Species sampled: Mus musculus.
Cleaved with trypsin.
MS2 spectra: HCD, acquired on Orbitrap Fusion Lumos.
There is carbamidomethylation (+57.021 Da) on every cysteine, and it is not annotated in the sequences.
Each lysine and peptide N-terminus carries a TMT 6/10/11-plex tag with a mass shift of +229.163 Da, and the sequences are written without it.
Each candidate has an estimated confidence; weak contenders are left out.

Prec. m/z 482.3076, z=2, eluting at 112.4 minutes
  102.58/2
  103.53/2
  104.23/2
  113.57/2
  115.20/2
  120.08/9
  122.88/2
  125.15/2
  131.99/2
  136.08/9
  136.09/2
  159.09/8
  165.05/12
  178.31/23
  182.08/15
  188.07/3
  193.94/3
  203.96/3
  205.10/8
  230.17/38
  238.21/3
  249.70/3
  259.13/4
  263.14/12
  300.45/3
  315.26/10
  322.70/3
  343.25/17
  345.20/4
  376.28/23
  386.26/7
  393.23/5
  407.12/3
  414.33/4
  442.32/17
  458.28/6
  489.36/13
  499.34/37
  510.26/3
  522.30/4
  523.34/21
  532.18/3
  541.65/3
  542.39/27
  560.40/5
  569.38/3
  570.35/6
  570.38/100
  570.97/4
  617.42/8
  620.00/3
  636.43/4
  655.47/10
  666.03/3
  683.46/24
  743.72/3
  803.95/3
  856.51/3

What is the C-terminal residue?
Tyrosine, i.e. Y.

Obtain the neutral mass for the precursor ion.
It comes to 962.601 Da, via (m/z − 1.00728) × 2.

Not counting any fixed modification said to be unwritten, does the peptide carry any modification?
No reportable modification.

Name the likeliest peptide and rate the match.
LVGAIVY (0.98)

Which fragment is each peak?
182.08: y1; 343.25: b1; 442.32: b2; 499.34: b3; 570.38: b4; 683.46: b5; 263.14: y2-H2O; 315.26: a1; 414.33: a2; 542.39: a4; 655.47: a5; 136.08: immonium Y; 230.17: whole tag

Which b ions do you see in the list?
b1, b2, b3, b4 and b5.

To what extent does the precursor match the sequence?
We calculate m/z 482.3075, so the error is +0.3 ppm.

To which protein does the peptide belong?
Glycerol-3-phosphate dehydrogenase, mitochondrial (Gpd2, Q64521), residues 212 to 218.